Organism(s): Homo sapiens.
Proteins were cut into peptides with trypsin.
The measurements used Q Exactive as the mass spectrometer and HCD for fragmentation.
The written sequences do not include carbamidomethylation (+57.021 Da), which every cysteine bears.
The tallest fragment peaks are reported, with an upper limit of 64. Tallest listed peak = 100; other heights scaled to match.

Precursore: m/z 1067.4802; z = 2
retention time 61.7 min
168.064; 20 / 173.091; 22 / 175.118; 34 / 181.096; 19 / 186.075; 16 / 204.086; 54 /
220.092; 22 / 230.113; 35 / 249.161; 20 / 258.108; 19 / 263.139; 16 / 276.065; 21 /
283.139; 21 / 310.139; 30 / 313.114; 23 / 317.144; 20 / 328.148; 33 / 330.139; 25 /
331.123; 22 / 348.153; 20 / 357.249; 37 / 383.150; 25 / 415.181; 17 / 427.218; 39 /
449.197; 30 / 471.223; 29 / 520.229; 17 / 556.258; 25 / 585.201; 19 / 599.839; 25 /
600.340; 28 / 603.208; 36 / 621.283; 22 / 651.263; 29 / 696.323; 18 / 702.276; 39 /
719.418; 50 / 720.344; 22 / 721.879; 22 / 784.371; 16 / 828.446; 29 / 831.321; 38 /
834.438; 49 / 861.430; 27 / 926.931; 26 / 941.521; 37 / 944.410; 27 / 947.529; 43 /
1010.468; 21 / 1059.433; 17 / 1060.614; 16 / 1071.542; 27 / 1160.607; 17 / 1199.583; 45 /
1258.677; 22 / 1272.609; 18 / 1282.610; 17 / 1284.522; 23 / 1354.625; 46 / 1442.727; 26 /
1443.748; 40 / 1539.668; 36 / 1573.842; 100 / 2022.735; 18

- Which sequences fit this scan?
  CDPTEVELDNQIVTATQSN
Posterior probability: 99%
Alternative assignments: nothing close

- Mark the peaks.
  220.092 is y2, 276.065 is b2, 310.139 is int. PTE-H2O, 317.144 is int. TQS, 328.148 is int. PTE, 330.139 is y3-H2O, 331.123 is y3-NH3, 348.153 is y3, 427.218 is int. PTEV, 449.197 is y4, 471.223 is int. LDNQ, 520.229 is y5, 556.258 is int. PTEVE, 585.201 is b5-H2O, 603.208 is b5, 621.283 is y6, 702.276 is b6, 720.344 is y7, 831.321 is b7, 944.410 is b8, 1059.433 is b9, 1284.522 is b11-NH3

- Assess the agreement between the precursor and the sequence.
  A theoretical m/z of 1067.4839 puts the error at -3.4 ppm.